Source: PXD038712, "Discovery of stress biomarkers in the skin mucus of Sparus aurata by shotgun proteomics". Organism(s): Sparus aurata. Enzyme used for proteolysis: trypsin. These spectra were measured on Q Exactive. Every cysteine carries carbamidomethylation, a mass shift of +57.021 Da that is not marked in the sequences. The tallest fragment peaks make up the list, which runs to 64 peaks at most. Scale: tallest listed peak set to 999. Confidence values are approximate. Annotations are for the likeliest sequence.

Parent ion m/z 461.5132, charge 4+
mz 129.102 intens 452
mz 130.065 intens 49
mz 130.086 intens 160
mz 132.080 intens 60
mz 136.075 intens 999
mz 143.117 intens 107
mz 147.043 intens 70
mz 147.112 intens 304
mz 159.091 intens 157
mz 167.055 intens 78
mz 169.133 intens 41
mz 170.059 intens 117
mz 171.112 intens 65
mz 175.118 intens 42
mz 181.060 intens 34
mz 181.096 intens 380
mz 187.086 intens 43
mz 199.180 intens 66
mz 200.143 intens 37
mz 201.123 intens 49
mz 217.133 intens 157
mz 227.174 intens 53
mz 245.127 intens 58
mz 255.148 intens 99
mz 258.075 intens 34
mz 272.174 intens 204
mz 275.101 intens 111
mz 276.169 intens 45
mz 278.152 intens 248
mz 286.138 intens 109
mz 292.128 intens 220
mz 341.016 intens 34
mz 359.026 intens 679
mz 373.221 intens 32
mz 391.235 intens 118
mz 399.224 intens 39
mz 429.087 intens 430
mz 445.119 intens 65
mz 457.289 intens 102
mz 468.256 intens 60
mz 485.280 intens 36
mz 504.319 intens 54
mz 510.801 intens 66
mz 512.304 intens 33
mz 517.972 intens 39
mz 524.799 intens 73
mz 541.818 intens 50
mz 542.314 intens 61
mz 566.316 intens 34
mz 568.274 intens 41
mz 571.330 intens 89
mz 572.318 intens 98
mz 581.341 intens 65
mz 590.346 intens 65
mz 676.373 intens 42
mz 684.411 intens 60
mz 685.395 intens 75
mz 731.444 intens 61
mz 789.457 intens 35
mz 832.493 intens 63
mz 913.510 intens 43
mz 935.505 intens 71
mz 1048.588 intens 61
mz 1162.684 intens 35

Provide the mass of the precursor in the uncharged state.
1842.024 Da. Working: subtract the proton mass 1.00728 from the m/z, then multiply by 4.

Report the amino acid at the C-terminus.
Lysine (K).

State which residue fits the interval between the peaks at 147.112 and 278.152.
The difference is 131.040, which corresponds to methionine (M), residue mass 131.040.

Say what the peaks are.
129.102 (y1-H2O); 130.086 (y1-NH3); 136.075 (imm Y); 147.112 (y1); 275.101 (b2-NH3); 278.152 (y2); 292.128 (b2); 373.221 (internal-PFK); 391.235 (y3); 485.280 (y9(2+)); 504.319 (y4); 517.972 (y14(3+)); 541.818 (y10(2+)); 566.316 (b15(3+)); 581.341 (y11-H2O(2+)); 590.346 (y11(2+)); 731.444 (y7); 832.493 (y8)

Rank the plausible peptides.
YQPFKPLHTGGIIIMK - near certain

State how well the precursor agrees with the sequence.
The mass error is +0.6 ppm, as the calculated m/z is 461.5129.

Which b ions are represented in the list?
b2 and b15.

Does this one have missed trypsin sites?
None present.